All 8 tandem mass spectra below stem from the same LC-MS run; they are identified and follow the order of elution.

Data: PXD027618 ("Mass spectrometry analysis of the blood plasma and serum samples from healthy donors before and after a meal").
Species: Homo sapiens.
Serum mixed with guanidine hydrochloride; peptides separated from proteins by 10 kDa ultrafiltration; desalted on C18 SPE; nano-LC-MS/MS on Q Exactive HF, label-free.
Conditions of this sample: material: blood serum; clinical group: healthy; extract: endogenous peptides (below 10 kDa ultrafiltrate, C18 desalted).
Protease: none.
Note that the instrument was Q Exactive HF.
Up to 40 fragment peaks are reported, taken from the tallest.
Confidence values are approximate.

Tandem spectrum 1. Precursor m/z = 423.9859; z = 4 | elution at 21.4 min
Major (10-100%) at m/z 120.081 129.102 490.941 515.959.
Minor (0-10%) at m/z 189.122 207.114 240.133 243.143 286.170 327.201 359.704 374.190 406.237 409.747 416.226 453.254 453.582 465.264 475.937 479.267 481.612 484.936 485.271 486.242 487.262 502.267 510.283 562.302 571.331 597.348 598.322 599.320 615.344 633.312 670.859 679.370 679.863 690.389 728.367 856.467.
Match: FSRQNIEKKMNKLG
Match confidence: 90%
Formula: C73H125N23O21S
Precursor error: +0.2 ppm
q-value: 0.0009
Organism: Homo sapiens
Peak labels:
mz,ion
120.081,Imm-F
515.959,y13^3+
485.271,internal-NIEK
633.312,b5
486.242,internal-SRQN
189.122,y2
465.264,y8-H2O^2+
690.389,y6
562.302,y5
409.747,y7^2+
679.863,b11-H2O^2+
502.267,b8^2+
243.143,internal-NK
207.114,a2

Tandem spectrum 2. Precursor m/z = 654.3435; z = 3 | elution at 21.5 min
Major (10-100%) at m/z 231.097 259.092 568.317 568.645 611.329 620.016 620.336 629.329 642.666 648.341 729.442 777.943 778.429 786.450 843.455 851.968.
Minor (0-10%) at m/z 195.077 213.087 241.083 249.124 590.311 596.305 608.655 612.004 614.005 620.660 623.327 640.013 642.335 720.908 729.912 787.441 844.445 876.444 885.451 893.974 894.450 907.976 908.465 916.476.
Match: EEMNAMLARRRKATQVG
Match confidence: 90%
Formula: C79H141N29O25S2
Precursor error: -0.4 ppm
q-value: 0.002
Organism: Homo sapiens
Peak labels:
mz,ion
648.341,precursor-H2O^3+
851.968,y15^2+
568.317,y15^3+
786.450,y14^2+
611.329,y16^3+
231.097,a2
843.455,y15-NH3^2+
259.092,b2
777.943,y14-NH3^2+
729.442,y13^2+
241.083,b2-H2O
916.476,y16^2+
893.974,b15^2+
720.908,y13-NH3^2+
885.451,b15-NH3^2+
907.976,y16-NH3^2+

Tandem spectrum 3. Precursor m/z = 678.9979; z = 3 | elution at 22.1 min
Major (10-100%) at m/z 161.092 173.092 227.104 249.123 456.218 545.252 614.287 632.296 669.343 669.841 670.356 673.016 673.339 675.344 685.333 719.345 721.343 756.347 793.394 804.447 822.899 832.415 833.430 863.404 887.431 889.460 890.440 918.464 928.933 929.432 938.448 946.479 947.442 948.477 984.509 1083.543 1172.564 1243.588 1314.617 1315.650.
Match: FESRAQLGGPEAAKSDETAA
Match confidence: 99%
Formula: C85H135N25O33
Precursor error: +3.2 ppm
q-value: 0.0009
Organism: Homo sapiens
Peak labels:
mz,ion
946.479,b9
929.432,b9-NH3
889.460,b8
719.345,b6
161.092,y2
832.415,b7
928.933,b18-H2O^2+
249.123,a2
1243.588,b12
863.404,y9
721.343,y7
227.104,internal-PE
173.092,internal-TA
1172.564,b11
822.899,b16^2+
887.431,b17^2+
545.252,y11^2+

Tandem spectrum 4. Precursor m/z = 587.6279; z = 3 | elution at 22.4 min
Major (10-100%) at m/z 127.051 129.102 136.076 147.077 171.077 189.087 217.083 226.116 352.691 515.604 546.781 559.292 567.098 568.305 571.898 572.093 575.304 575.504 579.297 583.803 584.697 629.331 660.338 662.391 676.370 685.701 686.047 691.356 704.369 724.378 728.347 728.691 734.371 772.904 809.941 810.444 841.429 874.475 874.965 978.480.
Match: SEPQEVLHIGSAHNRS
Match confidence: 90%
Formula: C73H117N25O26
Precursor error: +1.0 ppm
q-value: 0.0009
Organism: Homo sapiens
Peak labels:
mz,ion
728.347,y7
515.604,y14^3+
189.087,a2
772.904,y14^2+
217.083,b2
841.429,y8
660.338,y12^2+
724.378,y13^2+
978.480,y9

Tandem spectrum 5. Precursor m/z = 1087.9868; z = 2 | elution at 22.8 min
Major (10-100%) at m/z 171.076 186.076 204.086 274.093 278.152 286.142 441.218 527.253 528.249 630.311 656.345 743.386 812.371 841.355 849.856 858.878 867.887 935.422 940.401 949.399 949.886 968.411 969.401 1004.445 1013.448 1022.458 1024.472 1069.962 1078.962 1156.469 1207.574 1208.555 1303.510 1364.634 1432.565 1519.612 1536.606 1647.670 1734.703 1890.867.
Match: SSTSYNRGDSTFESKSYKM
Match confidence: 90%
Formula: C91H139N25O35S
Precursor error: +0.2 ppm
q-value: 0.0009
Organism: Homo sapiens
Peak labels:
mz,ion
1013.448,b18^2+
1078.962,precursor-H2O^2+
968.411,b9
867.887,b16^2+
858.878,b16-H2O^2+
743.386,y6
940.401,b17-H2O^2+
528.249,y4
949.399,b17^2+
278.152,y2
1519.612,b14
1207.574,y10
441.218,y3
1156.469,b11
656.345,y5
1004.445,b18-H2O^2+

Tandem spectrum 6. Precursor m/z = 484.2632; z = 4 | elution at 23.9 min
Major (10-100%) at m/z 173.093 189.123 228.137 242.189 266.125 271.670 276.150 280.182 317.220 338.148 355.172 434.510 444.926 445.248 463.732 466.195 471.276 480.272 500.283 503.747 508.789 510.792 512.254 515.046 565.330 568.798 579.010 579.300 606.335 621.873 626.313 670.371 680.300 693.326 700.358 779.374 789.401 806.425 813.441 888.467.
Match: KLNWQKLPSNVAREHN
Match confidence: 90%
Formula: C85H136N28O24
Precursor error: -2.3 ppm
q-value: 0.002
Organism: Homo sapiens
Peak labels:
mz,ion
512.254,y9^2+
626.313,y5
463.732,y8^2+
670.371,b5
242.189,b2
568.798,y10^2+
503.747,y9-NH3^2+

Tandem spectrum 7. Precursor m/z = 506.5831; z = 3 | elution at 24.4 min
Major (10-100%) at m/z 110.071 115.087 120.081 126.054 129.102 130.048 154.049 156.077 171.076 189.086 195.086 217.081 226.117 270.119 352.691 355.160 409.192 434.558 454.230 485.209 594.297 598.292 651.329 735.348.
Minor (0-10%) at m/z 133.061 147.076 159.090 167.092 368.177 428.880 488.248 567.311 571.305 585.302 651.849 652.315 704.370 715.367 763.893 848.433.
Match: SEPQEVLHIGSAHN
Match confidence: 99%
Formula: C64H100N20O23
Precursor error: +0.3 ppm
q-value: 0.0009
Organism: Homo sapiens
Peak labels:
mz,ion
110.071,Imm-H
189.086,a2
485.209,y5
217.081,b2
434.558,y12^3+
226.117,internal-PQ
594.297,y11-NH3^2+
355.160,internal-EPQ
598.292,y6
651.329,y12^2+
270.119,y2
735.348,y7
454.230,internal-PQEV
567.311,internal-PQEVL
704.370,internal-PQEVLH
848.433,y8
133.061,y1
368.177,y7^2+

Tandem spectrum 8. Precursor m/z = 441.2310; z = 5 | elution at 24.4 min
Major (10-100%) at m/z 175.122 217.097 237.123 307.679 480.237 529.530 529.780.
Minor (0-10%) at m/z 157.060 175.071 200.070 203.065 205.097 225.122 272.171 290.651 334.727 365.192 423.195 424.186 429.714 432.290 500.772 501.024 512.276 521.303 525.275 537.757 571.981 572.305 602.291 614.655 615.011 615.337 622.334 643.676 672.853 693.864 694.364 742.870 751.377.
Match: SDASKKRLIEDTEDWRPR
Match confidence: 99%
Formula: C93H152N30O32
Precursor error: -0.1 ppm
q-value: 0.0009
Organism: Homo sapiens
Peak labels:
mz,ion
307.679,y4^2+
175.122,y1
480.237,y7^2+
643.676,y15^3+
429.714,y6^2+
537.757,y8^2+
365.192,y5^2+
272.171,y2
622.334,b11^2+
203.065,b2
672.853,b12^2+
175.071,a2